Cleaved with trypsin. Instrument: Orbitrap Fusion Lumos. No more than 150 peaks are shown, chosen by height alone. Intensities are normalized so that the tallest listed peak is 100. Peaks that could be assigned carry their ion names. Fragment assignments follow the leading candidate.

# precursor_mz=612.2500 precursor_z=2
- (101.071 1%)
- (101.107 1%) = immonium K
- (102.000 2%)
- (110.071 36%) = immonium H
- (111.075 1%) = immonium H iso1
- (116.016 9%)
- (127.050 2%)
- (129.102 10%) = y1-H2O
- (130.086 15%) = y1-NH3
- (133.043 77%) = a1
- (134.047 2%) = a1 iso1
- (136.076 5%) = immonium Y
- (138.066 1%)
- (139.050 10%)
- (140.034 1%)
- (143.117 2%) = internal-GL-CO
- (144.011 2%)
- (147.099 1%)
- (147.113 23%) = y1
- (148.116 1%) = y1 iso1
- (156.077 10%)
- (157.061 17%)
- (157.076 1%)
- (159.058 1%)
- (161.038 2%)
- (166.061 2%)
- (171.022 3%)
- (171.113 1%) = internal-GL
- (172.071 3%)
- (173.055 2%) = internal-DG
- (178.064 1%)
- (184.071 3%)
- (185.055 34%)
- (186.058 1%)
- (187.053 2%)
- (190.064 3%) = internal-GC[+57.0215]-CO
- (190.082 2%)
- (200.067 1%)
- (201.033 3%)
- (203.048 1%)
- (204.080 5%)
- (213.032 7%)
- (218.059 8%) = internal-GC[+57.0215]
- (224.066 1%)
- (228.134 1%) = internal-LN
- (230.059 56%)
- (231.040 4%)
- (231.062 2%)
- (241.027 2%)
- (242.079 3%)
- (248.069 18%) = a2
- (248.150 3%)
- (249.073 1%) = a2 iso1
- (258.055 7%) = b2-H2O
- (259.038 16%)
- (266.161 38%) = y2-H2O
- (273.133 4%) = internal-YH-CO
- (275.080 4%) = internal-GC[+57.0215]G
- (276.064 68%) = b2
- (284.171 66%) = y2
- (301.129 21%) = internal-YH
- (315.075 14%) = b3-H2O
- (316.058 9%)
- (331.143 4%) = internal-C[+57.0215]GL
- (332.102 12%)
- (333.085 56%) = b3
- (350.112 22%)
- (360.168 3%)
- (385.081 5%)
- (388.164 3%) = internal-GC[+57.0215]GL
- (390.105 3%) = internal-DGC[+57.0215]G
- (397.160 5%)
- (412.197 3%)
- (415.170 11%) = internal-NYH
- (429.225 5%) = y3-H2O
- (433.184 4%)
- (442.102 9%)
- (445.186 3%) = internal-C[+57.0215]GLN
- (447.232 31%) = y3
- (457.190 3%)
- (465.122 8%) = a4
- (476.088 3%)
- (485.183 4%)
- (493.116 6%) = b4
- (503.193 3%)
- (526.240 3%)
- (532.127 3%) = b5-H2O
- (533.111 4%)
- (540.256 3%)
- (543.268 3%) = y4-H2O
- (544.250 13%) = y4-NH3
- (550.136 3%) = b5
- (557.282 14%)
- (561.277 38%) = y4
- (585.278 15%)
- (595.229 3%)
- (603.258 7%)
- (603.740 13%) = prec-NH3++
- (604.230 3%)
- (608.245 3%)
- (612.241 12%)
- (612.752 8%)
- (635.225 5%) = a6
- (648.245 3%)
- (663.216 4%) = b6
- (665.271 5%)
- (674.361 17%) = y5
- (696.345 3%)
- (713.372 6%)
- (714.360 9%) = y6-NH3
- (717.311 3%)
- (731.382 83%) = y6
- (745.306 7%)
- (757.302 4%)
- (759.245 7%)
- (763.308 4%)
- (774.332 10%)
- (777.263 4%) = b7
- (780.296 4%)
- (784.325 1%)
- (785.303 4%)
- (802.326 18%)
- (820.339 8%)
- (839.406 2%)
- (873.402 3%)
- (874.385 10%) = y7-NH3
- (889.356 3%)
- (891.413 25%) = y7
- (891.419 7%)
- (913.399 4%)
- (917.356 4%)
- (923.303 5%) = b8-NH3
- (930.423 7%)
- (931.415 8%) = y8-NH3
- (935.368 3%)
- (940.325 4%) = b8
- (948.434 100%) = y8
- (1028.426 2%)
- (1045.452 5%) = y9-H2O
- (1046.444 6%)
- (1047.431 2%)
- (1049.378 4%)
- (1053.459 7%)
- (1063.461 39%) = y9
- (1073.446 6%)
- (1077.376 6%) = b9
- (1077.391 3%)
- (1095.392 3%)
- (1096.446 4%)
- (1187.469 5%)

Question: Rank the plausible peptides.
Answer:
1. C[+57.0215]DGC[+57.0215]GLNYHK (prob. 99%)

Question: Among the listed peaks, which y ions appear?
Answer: y1, y2, y3, y4, y5, y6, y7, y8 and y9.

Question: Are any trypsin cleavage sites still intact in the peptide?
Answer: No missed cleavages.

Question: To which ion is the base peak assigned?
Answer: Ion: y8. m/z: 948.434. Corresponds to the last 8 residues (GCGLNYHK), charge 1+.